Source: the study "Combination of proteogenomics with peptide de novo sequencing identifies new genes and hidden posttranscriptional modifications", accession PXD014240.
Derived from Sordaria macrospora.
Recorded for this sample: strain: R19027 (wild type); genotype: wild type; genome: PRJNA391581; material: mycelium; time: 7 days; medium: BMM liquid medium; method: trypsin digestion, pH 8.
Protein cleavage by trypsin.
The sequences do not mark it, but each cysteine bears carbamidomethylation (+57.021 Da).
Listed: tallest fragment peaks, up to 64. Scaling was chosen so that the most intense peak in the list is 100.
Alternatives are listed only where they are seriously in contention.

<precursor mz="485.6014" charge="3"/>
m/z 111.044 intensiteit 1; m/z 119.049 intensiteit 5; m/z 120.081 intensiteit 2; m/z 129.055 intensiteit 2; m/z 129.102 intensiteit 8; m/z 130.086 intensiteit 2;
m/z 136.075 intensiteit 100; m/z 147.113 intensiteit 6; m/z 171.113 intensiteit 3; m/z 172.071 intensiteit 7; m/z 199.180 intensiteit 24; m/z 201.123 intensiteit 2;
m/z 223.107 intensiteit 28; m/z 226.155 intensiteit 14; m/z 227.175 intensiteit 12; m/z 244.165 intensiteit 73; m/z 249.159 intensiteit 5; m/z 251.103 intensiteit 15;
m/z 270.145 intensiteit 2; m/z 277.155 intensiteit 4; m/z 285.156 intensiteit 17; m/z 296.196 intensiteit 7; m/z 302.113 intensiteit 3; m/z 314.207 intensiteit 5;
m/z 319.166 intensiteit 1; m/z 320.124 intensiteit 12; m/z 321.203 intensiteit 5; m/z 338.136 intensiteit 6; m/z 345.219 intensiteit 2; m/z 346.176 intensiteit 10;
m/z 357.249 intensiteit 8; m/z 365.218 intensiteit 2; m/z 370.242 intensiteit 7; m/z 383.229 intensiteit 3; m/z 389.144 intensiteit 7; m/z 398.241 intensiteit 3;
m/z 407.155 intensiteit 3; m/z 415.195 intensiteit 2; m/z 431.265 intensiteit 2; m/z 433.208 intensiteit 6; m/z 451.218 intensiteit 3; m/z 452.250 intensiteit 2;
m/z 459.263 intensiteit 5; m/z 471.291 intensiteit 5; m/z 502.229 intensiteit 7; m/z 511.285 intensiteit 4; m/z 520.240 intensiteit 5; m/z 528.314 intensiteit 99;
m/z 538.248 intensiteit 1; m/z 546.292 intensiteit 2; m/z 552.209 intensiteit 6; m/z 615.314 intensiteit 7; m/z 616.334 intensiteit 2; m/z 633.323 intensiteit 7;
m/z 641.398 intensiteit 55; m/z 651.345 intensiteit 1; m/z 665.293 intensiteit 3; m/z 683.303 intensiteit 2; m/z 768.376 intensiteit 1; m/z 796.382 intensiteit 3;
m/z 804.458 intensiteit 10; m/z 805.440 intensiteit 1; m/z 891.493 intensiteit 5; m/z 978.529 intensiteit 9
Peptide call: LLSYSSYLGNLPK
ID confidence: secure, 99%
Mods: none
Theoretical neutral mass: 1453.7817 Da
Precursor error: +0.5 ppm
Share of listed intensity explained: 85%
Cleavages seen: 11 of 12
Observed mass: 1453.782 Da
Stretches of unproven order: none
Annotation: 147.113 y1; 244.165 y2; 357.249 y3; 471.291 y4; 528.314 y5; 641.398 y6; 321.203 y6^2; 804.458 y7; 891.493 y8; 978.529 y9; 227.175 b2; 314.207 b3; 129.102 y1-H2O; 130.086 y1-NH3; 226.155 y2-H2O; 511.285 y5-NH3; 296.196 b3-H2O; 459.263 b4-H2O; 546.292 b5-H2O; 633.323 b6-H2O; 796.382 b7-H2O; 199.180 a2; 171.113 internal LG; 172.071 internal GN; 201.123 internal LS; 223.107 internal SY-CO; 249.159 internal YL-CO; 251.103 internal SY; 277.155 internal YL; 285.156 internal LGN; 320.124 internal SYS-H2O; 338.136 internal SYS; 398.241 internal LGNL; 451.218 internal LSYS; 136.075 immonium Y